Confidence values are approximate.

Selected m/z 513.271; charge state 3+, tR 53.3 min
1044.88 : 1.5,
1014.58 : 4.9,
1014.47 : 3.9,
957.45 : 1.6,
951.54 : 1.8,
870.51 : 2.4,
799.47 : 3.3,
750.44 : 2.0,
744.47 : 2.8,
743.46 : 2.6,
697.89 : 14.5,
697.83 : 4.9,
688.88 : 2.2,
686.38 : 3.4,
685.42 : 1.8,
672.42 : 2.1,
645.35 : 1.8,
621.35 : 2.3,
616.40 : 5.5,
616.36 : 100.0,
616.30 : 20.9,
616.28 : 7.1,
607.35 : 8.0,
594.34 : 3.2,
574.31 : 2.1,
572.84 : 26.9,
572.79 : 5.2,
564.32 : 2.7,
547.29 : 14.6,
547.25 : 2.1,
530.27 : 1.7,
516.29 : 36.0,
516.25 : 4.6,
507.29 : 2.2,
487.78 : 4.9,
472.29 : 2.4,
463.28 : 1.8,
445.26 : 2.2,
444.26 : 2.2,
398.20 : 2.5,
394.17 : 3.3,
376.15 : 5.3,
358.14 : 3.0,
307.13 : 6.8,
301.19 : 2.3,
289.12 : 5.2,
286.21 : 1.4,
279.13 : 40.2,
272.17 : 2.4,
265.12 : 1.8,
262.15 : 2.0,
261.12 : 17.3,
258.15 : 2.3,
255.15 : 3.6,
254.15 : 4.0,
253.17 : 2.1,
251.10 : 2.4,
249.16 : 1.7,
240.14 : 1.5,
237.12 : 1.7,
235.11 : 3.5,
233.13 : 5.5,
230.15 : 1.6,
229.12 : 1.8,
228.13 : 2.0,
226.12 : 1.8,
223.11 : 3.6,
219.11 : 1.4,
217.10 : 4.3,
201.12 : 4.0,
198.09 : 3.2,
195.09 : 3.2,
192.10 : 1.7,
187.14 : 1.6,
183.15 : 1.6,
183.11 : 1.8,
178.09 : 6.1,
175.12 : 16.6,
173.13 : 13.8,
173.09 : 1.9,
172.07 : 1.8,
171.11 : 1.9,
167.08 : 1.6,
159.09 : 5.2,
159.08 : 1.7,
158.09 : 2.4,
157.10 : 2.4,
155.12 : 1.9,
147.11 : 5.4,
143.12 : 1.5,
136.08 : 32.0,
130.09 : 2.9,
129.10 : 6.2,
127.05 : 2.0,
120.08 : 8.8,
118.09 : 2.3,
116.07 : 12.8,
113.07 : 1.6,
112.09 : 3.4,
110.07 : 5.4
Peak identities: 175.12 y1, 262.15 y2, 547.29 y5, 444.26 y8 2+, 487.78 y9 2+, 516.29 y10 2+, 572.84 y11 2+, 616.36 y12 2+, 697.89 y13 2+, 307.13 b2, 394.17 b3, 158.09 y1-NH3, 530.27 y5-NH3, 686.38 y6-NH3, 507.29 y10-H2O 2+, 564.32 y11-NH3 2+, 607.35 y12-H2O 2+, 688.88 y13-H2O 2+, 289.12 b2-H2O, 376.15 b3-H2O, 116.07 a1, 279.13 a2, 240.14 int. SLG-H2O, 258.15 int. SLG, 112.09 immonium R-NH3, 136.08 immonium Y
Proposed peptide: [Acetyl]-TYSLGSALRPSTSR
Confidence in the match: 99%
Modified residues: acetylation on the N-terminus
Elemental formula: C65H108N20O23
Calculated mass: 1536.7896 Da
Backbone bonds with an ion: 9 of 13
Protein: Vimentin (VIM, P08670)
Position in protein: 37-50
Measured neutral mass: 1536.791 Da
Residues whose order the peaks leave open: A7-R9, P10-T12

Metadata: The sample comes from Homo sapiens. Recorded for this sample: clinical group: histologically normal; time: adult; material: gallbladder; extract: SDS-PAGE gel protein fractionation; method: gel fractionation, LTQ Orbitrap Elite; fraction: 23. Protein cleavage by trypsin. Which fragmentation method? HCD.